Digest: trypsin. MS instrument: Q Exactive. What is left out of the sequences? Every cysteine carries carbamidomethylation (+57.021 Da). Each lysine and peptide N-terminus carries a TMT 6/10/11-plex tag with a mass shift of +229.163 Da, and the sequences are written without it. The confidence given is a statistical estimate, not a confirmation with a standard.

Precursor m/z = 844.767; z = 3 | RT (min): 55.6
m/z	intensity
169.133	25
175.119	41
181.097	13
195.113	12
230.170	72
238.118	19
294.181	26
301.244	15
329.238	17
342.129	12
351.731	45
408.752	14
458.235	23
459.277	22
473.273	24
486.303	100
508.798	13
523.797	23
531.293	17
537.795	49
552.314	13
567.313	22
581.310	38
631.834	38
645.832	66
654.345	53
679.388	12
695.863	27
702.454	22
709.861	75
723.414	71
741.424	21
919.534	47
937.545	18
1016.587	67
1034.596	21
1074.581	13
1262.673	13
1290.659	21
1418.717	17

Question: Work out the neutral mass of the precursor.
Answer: The expression (m/z − 1.00728) × 3 evaluates to 2531.279 Da.

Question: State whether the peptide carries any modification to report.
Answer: Yes. Mods: phosphorylation on T14.

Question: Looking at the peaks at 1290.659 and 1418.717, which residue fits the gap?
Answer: The observed gap, 128.058, agrees with the residue mass of glutamine (Q), 128.059.

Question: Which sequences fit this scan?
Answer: KDNEESEQPPVPGT(ph)PTLR
ID confidence: firm, 99%

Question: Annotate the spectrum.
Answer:
y1 175.12
int PP 195.11
whole tag 230.17
int PPV 294.18
b2++ 351.73
b3++ 408.75
b4++ 473.27
y4 486.30
y10-H3PO4++ 508.80
b5++ 537.80
b6++ 581.31
b7++ 645.83
b2 702.45
b8++ 709.86
y7-H3PO4 723.41
y9-H3PO4 919.53
y10-H3PO4 1016.59
b5 1074.58
b7 1290.66
b8 1418.72

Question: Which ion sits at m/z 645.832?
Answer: Peak m/z 645.832 -> b7++: the first 7 residues (KDNEESE), charge 2+.